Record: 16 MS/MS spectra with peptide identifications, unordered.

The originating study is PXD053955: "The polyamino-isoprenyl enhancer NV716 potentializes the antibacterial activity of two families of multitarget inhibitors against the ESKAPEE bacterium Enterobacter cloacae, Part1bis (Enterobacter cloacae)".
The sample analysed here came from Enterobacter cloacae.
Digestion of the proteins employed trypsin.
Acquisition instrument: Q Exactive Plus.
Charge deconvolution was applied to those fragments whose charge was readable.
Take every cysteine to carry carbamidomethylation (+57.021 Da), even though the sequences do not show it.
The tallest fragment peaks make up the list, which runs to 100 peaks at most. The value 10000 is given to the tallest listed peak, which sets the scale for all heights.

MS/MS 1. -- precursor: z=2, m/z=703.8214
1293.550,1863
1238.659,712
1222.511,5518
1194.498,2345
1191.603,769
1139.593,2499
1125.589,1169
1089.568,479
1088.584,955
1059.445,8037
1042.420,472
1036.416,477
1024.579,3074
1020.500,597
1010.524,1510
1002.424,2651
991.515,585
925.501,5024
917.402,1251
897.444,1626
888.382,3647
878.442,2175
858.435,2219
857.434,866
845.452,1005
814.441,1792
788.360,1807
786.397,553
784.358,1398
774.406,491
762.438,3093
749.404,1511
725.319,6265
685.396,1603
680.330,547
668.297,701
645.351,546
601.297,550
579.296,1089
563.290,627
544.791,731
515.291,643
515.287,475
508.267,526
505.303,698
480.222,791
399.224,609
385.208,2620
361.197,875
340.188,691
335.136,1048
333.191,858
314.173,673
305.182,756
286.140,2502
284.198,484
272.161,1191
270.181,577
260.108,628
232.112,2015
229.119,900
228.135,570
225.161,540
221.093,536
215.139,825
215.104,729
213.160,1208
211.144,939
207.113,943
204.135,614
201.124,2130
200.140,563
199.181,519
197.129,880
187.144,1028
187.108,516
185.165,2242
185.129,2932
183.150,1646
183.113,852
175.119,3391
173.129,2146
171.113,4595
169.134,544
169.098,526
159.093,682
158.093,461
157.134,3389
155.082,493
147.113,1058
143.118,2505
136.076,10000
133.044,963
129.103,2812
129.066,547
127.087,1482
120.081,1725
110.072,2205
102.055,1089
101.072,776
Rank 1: IAYGNYGCFWR
Probability: 99%
PTMs: only the fixed ones; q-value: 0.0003
Fragment ions: 120.081 immonium F, 133.044 immonium C(cam), 136.076 immonium Y, 157.134 a2, 158.093 y1-17, 159.093 immonium W, 175.119 y1, 185.129 b2, 335.136 int(YGN), 361.197 y2, 508.267 y3, 668.297 y4, 725.319 y5, 888.382 y6, 1002.424 y7, 1042.420 y8-17, 1059.445 y8, 1222.511 y9, 1293.550 y10

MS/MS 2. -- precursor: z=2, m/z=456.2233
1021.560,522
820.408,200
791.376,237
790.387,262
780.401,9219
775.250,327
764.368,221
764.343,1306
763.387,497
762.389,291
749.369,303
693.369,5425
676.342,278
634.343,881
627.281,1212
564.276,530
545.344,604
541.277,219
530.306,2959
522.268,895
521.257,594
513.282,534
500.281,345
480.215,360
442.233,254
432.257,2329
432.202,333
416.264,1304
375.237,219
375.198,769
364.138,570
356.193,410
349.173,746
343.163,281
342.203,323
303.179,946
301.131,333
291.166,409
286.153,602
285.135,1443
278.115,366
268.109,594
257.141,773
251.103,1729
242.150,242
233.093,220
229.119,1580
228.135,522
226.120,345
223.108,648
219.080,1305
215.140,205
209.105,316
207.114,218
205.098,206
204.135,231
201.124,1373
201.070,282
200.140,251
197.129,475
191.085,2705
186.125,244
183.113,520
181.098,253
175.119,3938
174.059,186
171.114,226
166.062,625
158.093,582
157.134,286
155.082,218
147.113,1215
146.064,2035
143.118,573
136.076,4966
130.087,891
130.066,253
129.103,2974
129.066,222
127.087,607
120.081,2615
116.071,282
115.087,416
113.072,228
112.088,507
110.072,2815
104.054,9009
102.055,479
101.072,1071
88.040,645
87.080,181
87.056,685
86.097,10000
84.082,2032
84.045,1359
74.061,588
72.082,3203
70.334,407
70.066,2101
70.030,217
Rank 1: MSYNLQR
Probability: 99%
PTMs: none; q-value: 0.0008
Fragment ions: 84.045 immonium Q-17, 86.097 immonium L/I, 87.056 immonium N, 101.072 immonium Q, 104.054 immonium M, 112.088 immonium R-17, 136.076 immonium Y, 158.093 y1-17, 175.119 y1, 191.085 a2, 200.140 int(NL-28), 201.070 b2-18, 219.080 b2, 223.108 int(SY-28), 228.135 int(NL), 233.093 int(SY-18), 242.150 int(LQ), 251.103 int(SY), 257.141 y4-17^2, 278.115 int(YN), 286.153 y2-17, 303.179 y2, 356.193 int(NLQ), 416.264 y3, 513.282 y4-17, 530.306 y4, 676.342 y5-17, 693.369 y5, 762.389 y6-18, 780.401 y6

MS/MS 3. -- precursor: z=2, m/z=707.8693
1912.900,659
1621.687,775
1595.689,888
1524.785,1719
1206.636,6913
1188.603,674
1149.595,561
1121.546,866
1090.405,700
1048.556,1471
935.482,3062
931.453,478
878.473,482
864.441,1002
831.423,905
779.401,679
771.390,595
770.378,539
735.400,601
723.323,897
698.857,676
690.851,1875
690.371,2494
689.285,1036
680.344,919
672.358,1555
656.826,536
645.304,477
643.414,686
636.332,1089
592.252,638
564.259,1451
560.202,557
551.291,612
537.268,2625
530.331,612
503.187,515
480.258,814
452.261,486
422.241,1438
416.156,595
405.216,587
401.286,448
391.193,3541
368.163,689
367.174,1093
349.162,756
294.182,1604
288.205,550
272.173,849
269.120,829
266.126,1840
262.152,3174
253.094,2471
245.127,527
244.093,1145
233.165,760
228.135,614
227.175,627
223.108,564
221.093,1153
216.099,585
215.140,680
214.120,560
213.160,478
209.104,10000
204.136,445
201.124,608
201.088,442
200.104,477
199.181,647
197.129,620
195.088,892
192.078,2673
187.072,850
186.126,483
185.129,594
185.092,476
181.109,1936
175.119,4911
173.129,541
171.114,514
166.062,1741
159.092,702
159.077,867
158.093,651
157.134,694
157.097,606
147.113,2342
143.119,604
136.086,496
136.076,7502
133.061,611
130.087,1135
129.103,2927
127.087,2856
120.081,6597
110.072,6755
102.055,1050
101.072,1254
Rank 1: AHGTIAEVVDQFK
Probability: 99%
PTMs: none; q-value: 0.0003
Fragment ions: 101.072 immonium Q, 102.055 immonium E, 110.072 immonium H, 120.081 immonium F, 129.103 y1-18, 130.087 y1-17, 147.113 y1, 157.134 int(IA-28), 159.077 int(GT), 181.109 a2, 185.129 int(IA), 195.088 int(HG), 197.129 int(TI-18), 201.088 int(AE), 209.104 b2, 215.140 int(TI), 216.099 int(DQ-28), 244.093 int(DQ), 266.126 b3, 294.182 y2, 349.162 b4-18, 367.174 b4, 405.216 y3-17, 422.241 y3, 452.261 a5, 480.258 b5, 537.268 y4, 551.291 b6, 636.332 y5, 672.358 y12^2, 680.344 b7, 698.857 p-18^2, 735.400 y6, 779.401 b8, 864.441 y7, 878.473 b9, 935.482 y8, 1048.556 y9, 1121.546 b11, 1149.595 y10, 1188.603 y11-18, 1206.636 y11

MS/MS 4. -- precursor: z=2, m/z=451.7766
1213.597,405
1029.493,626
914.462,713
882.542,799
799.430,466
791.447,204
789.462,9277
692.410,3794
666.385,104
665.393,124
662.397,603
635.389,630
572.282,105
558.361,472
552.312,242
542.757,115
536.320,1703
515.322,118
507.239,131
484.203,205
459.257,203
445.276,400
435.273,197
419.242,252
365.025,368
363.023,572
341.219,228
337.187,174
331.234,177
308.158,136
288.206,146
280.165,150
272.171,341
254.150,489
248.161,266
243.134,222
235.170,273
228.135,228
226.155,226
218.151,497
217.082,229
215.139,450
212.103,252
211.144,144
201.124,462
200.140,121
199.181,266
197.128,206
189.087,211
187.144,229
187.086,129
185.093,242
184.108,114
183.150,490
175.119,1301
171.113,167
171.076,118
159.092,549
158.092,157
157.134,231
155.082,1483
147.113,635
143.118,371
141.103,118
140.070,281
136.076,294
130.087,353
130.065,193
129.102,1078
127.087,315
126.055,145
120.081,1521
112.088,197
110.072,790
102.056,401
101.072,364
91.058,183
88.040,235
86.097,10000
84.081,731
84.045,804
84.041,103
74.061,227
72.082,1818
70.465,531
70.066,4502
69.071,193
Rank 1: IPGVTFIR
Probability: 99%
PTMs: none; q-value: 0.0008
Fragment ions: 70.066 immonium P, 72.082 immonium V, 74.061 immonium T, 86.097 immonium L/I, 112.088 immonium R-17, 120.081 immonium F, 127.087 int(PG-28), 155.082 int(PG), 158.092 y1-17, 175.119 y1, 183.150 a2, 201.124 int(VT), 211.144 b2, 254.150 int(PGV), 288.206 y2, 435.273 y3, 536.320 y4, 635.389 y5, 692.410 y6, 789.462 y7

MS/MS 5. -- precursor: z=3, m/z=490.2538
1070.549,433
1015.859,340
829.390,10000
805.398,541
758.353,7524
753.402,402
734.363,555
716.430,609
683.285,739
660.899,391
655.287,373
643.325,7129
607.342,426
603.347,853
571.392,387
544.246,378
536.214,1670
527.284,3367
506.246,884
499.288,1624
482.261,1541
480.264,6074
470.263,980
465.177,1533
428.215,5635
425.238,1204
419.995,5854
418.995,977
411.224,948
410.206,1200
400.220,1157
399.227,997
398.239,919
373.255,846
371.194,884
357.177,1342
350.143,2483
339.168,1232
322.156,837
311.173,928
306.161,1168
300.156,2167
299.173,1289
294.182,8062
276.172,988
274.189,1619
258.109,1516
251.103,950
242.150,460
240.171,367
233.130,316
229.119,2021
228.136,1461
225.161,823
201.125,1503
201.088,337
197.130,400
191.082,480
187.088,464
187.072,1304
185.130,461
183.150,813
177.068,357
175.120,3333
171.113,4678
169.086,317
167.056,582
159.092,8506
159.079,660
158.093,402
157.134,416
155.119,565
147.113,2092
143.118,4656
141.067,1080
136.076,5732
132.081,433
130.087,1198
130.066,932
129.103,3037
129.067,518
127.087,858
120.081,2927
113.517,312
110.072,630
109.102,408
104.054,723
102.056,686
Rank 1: VAVEAGIADYWFK
Probability: 99%
PTMs: none; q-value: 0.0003
Fragment ions: 102.056 immonium E, 120.081 immonium F, 129.067 int(AG), 129.103 y1-18, 130.087 y1-17, 136.076 immonium Y, 143.118 a2, 147.113 y1, 157.134 int(IA-28), 159.079 int(AD-28), 159.092 immonium W, 171.113 b2, 185.130 int(IA), 187.072 int(AD), 201.088 int(EA), 201.125 int(VE-28), 229.119 int(VE), 242.150 int(AGI), 258.109 int(EAG), 276.172 y2-18, 294.182 y2, 300.156 int(AVE), 357.177 int(VEAG), 371.194 int(AVEA), 399.227 b4, 465.177 int(DYW), 470.263 b5, 480.264 y3, 499.288 a6, 527.284 b6, 536.214 int(ADYW), 643.325 y4, 758.353 y5, 829.390 y6

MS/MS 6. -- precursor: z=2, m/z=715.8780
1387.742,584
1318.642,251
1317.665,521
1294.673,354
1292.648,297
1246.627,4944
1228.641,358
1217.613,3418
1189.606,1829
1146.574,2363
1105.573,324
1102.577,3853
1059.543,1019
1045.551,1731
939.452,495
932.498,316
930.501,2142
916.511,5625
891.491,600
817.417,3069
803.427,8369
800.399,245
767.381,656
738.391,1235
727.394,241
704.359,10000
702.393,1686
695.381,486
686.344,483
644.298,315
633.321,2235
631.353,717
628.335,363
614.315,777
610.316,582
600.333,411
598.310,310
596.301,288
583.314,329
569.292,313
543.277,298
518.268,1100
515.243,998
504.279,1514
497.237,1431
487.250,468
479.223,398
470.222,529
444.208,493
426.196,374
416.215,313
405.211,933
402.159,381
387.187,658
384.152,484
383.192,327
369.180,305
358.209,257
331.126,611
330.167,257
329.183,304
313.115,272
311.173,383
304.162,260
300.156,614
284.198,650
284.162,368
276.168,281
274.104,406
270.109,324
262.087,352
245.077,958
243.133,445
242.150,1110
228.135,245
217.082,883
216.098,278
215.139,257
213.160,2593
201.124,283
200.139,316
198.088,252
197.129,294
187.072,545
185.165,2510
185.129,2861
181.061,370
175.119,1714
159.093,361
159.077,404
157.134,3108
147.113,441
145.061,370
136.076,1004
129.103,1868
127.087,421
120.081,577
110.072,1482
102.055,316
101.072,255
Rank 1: LAGSGELVAEVTER
Probability: 99%
PTMs: none; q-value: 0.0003
Fragment ions: 102.055 immonium E, 145.061 int(GS), 157.134 a2, 159.077 int(GE-28), 175.119 y1, 185.129 b2, 185.165 int(LV-28), 187.072 int(GE), 198.088 int(AGS-18), 201.124 int(VT), 213.160 int(LV), 215.139 int(EL-28), 216.098 int(AGS), 242.150 b3, 243.133 int(EL), 274.104 int(SGE), 284.198 int(LVA), 300.156 int(GEL), 304.162 y2, 311.173 b4-18, 329.183 b4, 330.167 int(EVT), 331.126 int(GSGE), 387.187 int(SGEL), 405.211 y3, 487.250 y4-17, 497.237 b6-18, 504.279 y4, 515.243 b6, 543.277 y10-17^2, 600.333 a7, 610.316 b7-18, 628.335 b7, 633.321 y5, 686.344 y6-18, 704.359 y6, 727.394 b8, 803.427 y7, 916.511 y8, 1045.551 y9, 1102.577 y10, 1189.606 y11, 1246.627 y12, 1317.665 y13

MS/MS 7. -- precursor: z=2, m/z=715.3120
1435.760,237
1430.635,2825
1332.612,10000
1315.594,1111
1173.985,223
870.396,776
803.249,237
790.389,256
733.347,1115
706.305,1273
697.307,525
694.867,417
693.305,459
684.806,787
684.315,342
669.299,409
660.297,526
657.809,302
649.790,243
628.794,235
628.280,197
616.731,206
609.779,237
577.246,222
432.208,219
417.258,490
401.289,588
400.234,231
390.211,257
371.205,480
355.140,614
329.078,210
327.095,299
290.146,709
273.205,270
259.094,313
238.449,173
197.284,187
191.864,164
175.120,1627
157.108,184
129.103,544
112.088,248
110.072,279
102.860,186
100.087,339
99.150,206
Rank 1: EEETAHGLASDDR
Probability: 90%
PTMs: none; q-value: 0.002
Fragment ions: 110.072 immonium H, 112.088 immonium R-17, 157.108 y1-18, 175.120 y1, 259.094 b2, 290.146 y2, 706.305 p-18^2, 733.347 y7, 870.396 y8

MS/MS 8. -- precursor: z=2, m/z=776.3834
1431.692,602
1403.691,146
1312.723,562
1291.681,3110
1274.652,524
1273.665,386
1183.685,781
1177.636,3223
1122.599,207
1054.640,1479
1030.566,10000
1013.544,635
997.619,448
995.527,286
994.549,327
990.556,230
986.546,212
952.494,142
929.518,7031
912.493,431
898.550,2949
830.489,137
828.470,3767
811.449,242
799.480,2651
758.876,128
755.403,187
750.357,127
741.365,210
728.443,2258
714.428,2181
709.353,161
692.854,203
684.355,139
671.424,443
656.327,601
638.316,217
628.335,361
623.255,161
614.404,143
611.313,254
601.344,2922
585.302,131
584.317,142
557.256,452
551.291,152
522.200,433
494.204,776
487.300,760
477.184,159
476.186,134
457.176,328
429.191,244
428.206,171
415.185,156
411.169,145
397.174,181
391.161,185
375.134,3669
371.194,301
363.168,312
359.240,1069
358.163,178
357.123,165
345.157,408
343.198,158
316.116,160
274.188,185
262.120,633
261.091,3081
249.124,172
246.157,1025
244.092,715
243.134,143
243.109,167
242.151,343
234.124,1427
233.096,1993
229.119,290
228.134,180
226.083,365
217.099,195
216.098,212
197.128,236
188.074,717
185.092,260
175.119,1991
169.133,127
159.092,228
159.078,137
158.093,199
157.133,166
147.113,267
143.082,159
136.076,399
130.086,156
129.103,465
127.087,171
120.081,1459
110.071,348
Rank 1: MENFTTNLNQLAR
Probability: 99%
PTMs: none; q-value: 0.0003
Fragment ions: 120.081 immonium F, 158.093 y1-17, 175.119 y1, 216.098 int(TN), 226.083 int(EN-18), 228.134 int(NL), 233.096 a2, 234.124 int(NF-28), 242.151 int(QL), 243.109 int(NQ), 244.092 int(EN), 246.157 y2, 249.124 int(FT), 261.091 b2, 262.120 int(NF), 345.157 int(NFT-18), 357.123 b3-18, 359.240 y3, 363.168 int(NFT), 375.134 b3, 391.161 int(ENF), 487.300 y4, 494.204 a4, 522.200 b4, 584.317 y5-17, 601.344 y5, 623.255 b5, 714.428 y6, 811.449 y7-17, 828.470 y7, 912.493 y8-17, 929.518 y8, 1013.544 y9-17, 1030.566 y9, 1177.636 y10, 1273.665 y11-18, 1274.652 y11-17, 1291.681 y11, 1403.691 y12-17

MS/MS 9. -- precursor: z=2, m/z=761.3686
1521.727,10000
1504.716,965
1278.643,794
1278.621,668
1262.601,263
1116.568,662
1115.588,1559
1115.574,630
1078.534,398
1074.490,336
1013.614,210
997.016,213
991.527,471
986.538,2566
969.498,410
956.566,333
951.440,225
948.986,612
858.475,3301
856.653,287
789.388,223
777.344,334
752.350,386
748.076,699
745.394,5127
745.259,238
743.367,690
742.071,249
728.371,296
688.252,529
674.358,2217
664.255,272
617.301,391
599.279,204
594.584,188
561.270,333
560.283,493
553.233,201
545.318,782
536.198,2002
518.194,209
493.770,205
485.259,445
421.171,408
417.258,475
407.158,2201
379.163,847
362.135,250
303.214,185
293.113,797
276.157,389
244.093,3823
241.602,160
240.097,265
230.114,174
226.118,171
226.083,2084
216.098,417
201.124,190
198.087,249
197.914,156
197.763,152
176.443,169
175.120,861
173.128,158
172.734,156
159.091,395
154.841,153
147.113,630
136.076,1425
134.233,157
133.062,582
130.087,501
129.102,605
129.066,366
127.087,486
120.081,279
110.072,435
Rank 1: TVTM[Oxidation]KPAAVAEEGMA
Probability: 90%
PTMs: oxidation on M4; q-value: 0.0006
Fragment ions: 173.128 a2, 201.124 b2, 407.158 y4, 485.259 b10-17^2, 493.770 b10^2, 518.194 y5-18, 536.198 y5, 560.283 b5-17, 674.358 b6, 728.371 b7-17, 745.394 b7, 752.350 p-18^2, 777.344 y8, 969.498 b10-17, 986.538 b10, 1115.574 b11, 1116.568 b11 M+1, 1521.727 p

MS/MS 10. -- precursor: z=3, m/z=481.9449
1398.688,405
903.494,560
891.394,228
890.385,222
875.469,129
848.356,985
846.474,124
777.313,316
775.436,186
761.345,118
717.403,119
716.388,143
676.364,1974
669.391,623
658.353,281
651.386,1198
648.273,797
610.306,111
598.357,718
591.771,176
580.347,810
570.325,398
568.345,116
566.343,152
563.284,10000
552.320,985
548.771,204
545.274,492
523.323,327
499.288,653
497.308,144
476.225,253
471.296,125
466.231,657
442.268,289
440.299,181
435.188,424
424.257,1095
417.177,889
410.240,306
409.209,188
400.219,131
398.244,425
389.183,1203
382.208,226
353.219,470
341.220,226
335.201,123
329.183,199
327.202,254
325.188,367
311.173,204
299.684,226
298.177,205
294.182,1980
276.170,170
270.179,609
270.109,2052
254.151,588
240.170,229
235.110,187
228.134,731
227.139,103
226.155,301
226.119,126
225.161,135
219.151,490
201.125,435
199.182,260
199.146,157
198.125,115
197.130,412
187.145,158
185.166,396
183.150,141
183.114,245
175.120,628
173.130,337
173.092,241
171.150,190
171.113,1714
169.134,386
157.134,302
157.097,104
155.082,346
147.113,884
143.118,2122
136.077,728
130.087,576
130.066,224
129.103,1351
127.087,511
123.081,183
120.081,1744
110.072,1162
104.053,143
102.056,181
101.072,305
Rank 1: VAVATVGAVLPGDFK
Probability: 99%
PTMs: none; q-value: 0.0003
Fragment ions: 120.081 immonium F, 127.087 int(PG-28), 129.103 y1-18, 130.087 y1-17, 143.118 a2, 147.113 y1, 155.082 int(PG), 157.097 int(VG), 171.113 b2, 173.092 int(AT), 173.130 int(TV-28), 183.114 int(TV-18), 201.125 int(TV), 228.134 int(VGA), 270.109 int(PGD), 270.179 b3, 276.170 y2-18, 294.182 y2, 327.202 int(VGAV), 329.183 int(ATVG), 341.220 b4, 409.209 y3, 417.177 int(PGDF), 424.257 b5-18, 442.268 b5, 466.231 y4, 523.323 b6-18, 545.274 y5-18, 563.284 y5, 580.347 b7-18, 598.357 b7, 651.386 b8-18, 658.353 y6-18, 669.391 b8, 676.364 y6, 775.436 y7, 846.474 y8, 903.494 y9

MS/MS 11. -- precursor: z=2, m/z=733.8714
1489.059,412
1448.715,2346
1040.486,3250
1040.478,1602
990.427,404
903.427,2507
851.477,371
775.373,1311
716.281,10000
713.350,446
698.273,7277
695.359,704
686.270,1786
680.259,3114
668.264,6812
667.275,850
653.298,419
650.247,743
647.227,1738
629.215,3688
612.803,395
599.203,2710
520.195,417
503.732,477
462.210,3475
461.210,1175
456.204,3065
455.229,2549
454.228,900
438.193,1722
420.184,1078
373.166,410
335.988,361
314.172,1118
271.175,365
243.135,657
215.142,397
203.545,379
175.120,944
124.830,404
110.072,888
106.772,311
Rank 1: ELALHQQQSQER
Probability: 99%
PTMs: none; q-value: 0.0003
Fragment ions: 110.072 immonium H, 175.120 y1, 215.142 a2, 243.135 b2, 314.172 b3, 775.373 y6, 903.427 y7, 1040.486 y8

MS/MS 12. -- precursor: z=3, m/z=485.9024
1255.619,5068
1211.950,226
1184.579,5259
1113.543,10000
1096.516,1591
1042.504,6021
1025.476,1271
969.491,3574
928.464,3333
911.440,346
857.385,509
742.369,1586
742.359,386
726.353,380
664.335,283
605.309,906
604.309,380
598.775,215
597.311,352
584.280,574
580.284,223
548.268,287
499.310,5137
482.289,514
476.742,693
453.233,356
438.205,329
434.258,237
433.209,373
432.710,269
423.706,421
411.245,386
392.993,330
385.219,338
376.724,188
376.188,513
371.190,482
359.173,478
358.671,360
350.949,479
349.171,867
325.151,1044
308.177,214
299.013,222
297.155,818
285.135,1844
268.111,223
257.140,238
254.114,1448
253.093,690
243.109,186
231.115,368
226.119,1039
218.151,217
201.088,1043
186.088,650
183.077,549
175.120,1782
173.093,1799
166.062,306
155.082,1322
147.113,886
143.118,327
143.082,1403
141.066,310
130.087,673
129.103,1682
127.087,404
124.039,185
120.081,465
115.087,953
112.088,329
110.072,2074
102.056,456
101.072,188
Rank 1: EAAAANGQEDAPRR
Probability: 99%
PTMs: none; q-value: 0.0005
Fragment ions: 101.072 immonium Q, 102.056 a1, 112.088 immonium R-17, 115.087 int(AA-28), 143.082 int(AA), 173.093 a2, 175.120 y1, 183.077 b2-18, 186.088 int(AN), 201.088 b2, 243.109 int(ANG), 254.114 b3-18, 325.151 b4-18, 411.245 y3-17, 482.289 y4-17, 499.310 y4, 548.268 y10-18^2, 584.280 y11-17^2, 597.311 y5-17, 726.353 y6-17, 911.440 y8-17, 928.464 y8, 1025.476 y9-17, 1042.504 y9, 1096.516 y10-17, 1113.543 y10, 1184.579 y11, 1255.619 y12

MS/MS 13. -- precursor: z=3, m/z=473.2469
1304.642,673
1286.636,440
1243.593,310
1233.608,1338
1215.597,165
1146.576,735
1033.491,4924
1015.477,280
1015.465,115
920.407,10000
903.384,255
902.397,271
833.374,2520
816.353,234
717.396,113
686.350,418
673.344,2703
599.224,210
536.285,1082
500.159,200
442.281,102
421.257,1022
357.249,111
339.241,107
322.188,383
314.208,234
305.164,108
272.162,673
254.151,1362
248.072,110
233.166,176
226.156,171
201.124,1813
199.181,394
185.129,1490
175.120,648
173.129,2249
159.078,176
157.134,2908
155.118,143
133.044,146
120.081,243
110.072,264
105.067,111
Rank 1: LASLISCHDVFR
Probability: 99%
PTMs: only the fixed ones; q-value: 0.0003
Fragment ions: 110.072 immonium H, 120.081 immonium F, 133.044 immonium C(cam), 157.134 a2, 159.078 int(AS), 173.129 int(SL-28), 175.120 y1, 185.129 b2, 201.124 int(SL), 248.072 int(SC), 254.151 b3-18, 272.162 b3, 305.164 y2-17, 314.208 int(SLI), 322.188 y2, 421.257 y3, 500.159 int(SCHD), 536.285 y4, 673.344 y5, 816.353 y6-17, 833.374 y6, 902.397 y7-18, 903.384 y7-17, 920.407 y7, 1015.477 y8-18, 1033.491 y8, 1146.576 y9, 1215.597 y10-18, 1233.608 y10, 1286.636 y11-18, 1304.642 y11

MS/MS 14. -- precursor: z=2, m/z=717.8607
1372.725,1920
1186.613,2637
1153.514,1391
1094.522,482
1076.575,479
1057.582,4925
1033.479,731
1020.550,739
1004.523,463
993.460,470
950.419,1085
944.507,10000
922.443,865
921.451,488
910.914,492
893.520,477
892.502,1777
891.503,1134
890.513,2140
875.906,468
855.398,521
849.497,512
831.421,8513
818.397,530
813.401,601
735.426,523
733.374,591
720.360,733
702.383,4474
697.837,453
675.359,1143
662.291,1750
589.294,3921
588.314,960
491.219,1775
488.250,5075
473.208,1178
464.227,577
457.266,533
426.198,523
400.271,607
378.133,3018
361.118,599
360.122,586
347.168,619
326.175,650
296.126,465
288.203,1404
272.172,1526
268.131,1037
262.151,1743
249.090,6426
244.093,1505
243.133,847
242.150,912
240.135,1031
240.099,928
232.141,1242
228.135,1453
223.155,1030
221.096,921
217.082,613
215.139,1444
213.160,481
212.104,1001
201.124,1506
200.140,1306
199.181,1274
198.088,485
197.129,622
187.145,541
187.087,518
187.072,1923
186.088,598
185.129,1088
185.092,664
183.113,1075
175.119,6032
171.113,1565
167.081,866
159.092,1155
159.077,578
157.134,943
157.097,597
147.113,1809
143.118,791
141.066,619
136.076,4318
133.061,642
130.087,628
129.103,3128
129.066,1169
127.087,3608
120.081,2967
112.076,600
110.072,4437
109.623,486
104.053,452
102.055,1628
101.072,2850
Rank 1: M[Oxidation]TELLELTPESR
Probability: 99%
PTMs: oxidation on M1; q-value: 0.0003
Fragment ions: 102.055 immonium E, 104.053 immonium M, 175.119 y1, 185.092 b2-64, 187.145 int(LT-28), 197.129 int(LT-18), 215.139 int(LT), 217.082 int(ES), 221.096 a2, 243.133 int(EL), 249.090 b2, 262.151 y2, 360.122 b3-18, 378.133 b3, 457.266 int(TELL), 473.208 b4-18, 488.250 y4, 491.219 b4, 589.294 y5, 702.383 y6, 813.401 y7-18, 831.421 y7, 944.507 y8, 1057.582 y9

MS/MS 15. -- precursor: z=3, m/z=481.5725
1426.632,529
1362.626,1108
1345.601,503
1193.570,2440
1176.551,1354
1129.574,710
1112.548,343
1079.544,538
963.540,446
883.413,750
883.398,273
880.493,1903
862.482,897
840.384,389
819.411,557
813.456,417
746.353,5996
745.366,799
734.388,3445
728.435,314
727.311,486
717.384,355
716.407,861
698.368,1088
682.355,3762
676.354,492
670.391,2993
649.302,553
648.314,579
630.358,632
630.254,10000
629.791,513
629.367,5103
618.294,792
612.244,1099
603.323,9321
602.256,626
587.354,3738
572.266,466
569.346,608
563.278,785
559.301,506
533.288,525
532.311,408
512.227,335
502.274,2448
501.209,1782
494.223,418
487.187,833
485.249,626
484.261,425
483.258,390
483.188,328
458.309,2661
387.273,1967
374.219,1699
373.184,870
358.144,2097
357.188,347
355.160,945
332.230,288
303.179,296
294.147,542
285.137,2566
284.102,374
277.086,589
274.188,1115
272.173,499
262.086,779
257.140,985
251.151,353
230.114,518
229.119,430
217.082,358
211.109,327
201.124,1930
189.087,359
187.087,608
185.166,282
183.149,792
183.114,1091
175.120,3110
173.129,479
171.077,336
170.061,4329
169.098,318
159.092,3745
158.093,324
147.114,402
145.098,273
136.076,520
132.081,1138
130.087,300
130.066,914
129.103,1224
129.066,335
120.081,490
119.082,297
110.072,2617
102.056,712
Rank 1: HFTDEPITQAQR
Probability: 99%
PTMs: none; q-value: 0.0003
Fragment ions: 102.056 immonium E, 110.072 immonium H, 120.081 immonium F, 158.093 y1-17, 175.120 y1, 257.140 a2, 285.137 b2, 303.179 y2, 357.188 y3-17, 374.219 y3, 484.261 y4-18, 485.249 y4-17, 501.209 b4, 502.274 y4, 602.256 a5, 603.323 y5, 612.244 b5-18, 630.254 b5, 716.407 y6, 727.311 b6, 813.456 y7, 840.384 b7

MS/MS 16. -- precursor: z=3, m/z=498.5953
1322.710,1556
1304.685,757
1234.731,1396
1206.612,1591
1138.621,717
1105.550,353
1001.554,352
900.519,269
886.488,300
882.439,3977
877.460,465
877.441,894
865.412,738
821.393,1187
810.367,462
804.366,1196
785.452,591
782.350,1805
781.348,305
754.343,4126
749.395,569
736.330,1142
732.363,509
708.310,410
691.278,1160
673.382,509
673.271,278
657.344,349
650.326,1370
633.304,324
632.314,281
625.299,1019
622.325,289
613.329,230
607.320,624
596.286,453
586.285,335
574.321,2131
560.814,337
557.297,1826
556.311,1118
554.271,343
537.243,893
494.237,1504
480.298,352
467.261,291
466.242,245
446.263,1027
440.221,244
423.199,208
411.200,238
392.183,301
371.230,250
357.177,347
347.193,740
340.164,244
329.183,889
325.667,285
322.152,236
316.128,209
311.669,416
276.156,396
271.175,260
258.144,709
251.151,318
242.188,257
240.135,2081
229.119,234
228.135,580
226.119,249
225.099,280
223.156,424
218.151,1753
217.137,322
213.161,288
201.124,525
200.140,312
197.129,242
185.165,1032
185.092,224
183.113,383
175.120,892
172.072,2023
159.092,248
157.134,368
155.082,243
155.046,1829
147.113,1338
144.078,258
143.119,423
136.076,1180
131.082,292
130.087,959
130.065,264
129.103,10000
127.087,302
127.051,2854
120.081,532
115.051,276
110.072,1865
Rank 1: GNPSHTNLVQVEKA
Probability: 99%
PTMs: none; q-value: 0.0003
Fragment ions: 110.072 immonium H, 144.078 a2, 155.046 b2-17, 172.072 b2, 200.140 y2-18, 201.124 y2-17, 218.151 y2, 322.152 int(PSH), 329.183 y3-18, 347.193 y3, 357.177 int(QVE), 411.200 b8^2, 423.199 int(PSHT), 446.263 y4, 466.242 int(HTNL), 537.243 int(PSHTN), 556.311 y5-18, 557.297 y5-17, 560.814 y10-18^2, 574.321 y5, 613.329 y11^2, 650.326 int(PSHTNL), 691.278 b7-17, 708.310 b7, 804.366 b8-17, 821.393 b8, 900.519 y8, 1138.621 y10, 1322.710 y12